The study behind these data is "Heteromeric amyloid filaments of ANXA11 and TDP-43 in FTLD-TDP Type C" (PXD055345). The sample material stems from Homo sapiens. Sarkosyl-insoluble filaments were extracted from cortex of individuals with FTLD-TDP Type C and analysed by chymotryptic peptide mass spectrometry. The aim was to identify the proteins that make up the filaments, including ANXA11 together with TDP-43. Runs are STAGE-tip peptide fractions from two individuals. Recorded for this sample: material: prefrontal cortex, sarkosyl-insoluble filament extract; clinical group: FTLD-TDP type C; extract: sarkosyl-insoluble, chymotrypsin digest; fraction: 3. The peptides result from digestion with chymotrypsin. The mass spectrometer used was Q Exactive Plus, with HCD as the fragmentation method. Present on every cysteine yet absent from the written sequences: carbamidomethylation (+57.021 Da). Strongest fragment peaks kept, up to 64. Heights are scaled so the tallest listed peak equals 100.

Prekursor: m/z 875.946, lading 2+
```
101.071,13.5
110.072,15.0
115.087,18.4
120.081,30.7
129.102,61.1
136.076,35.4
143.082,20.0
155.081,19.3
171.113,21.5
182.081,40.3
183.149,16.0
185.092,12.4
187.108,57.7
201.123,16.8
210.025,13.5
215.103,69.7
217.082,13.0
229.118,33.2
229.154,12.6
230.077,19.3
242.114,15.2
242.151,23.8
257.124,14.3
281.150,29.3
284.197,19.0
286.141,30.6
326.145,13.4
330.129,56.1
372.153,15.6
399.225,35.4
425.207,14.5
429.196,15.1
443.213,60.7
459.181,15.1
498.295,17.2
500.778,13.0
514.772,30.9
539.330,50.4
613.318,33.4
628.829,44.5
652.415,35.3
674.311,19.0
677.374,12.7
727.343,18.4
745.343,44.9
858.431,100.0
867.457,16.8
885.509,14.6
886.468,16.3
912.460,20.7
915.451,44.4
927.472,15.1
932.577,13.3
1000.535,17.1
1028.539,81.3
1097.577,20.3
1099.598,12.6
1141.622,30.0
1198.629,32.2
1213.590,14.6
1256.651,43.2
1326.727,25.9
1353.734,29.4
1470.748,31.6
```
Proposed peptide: AANDSSKAIGLLDVDVY (almost certain)
PTMs: none; Calculated mass: 1749.8785 Da; Matched intensity: 49%; Backbone bonds with an ion: 13 of 16; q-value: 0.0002; Protein's organism: Homo sapiens; Observed mass: 1749.877 Da
Fragment ions:
m/z 182.081: y1
m/z 281.150: y2
m/z 143.082: b2
m/z 257.124: b3
m/z 372.153: b4
m/z 459.181: b5
m/z 674.311: b7
m/z 745.343: b8
m/z 858.431: b9
m/z 915.451: b10
m/z 1028.539: b11
m/z 514.772: b11++
m/z 1141.622: b12
m/z 1256.651: b13
m/z 628.829: b13++
m/z 1470.748: b15
m/z 727.343: b8-H2O
m/z 115.087: a2
m/z 242.151: int AIG
m/z 284.197: int IGL
m/z 330.129: int DVD
m/z 399.225: int GLLD
m/z 429.196: int DVDV
m/z 443.213: int LDVD
m/z 136.076: immonium Y